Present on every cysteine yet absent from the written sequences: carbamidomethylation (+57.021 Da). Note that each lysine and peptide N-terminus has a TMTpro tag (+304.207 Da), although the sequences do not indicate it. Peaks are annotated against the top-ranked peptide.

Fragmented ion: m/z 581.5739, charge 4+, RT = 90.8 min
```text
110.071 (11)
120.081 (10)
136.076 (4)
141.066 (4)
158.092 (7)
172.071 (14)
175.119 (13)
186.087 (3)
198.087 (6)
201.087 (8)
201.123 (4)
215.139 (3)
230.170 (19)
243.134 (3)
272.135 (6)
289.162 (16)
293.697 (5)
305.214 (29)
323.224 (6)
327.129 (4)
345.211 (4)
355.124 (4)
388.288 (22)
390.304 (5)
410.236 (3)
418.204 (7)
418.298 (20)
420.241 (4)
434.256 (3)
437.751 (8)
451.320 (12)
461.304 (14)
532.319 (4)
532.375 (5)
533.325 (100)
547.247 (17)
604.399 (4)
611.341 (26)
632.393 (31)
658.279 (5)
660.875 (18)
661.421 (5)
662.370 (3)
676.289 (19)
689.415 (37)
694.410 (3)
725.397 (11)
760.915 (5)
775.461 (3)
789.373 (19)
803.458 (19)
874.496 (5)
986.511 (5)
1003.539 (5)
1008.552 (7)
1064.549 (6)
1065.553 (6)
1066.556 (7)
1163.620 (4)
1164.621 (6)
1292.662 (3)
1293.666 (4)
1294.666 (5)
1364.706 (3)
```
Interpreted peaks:
mz,ion
175.119,y1
289.162,y2
418.204,y3
547.247,y4
676.289,y5
789.373,y6
611.341,y7^2
660.875,y8^2
725.397,y9^2
760.915,y10^2
418.298,b1
533.325,b2
632.393,b3
689.415,b4
803.458,b5
874.496,b6
1003.539,b7
158.092,y1-NH3
272.135,y2-NH3
658.279,y5-H2O
986.511,b7-NH3
390.304,a1
604.399,a3
661.421,a4
775.461,a5
172.071,internal-GN
186.087,internal-NA
201.087,internal-AE
215.139,internal-LE-CO
243.134,internal-LE
532.375,internal-VK
305.214,cleaved tag
Top hit: LDVGNAEVKLEEENR 99%
PTMs: only the fixed ones; Molecular formula: C87[13C]14H169N23[15N]4O34; Organism: Homo sapiens

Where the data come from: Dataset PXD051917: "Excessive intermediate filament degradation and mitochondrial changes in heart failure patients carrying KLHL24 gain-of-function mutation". Biological source: Homo sapiens. The peptides result from digestion with trypsin. These are HCD spectra acquired on Orbitrap Exploris 480.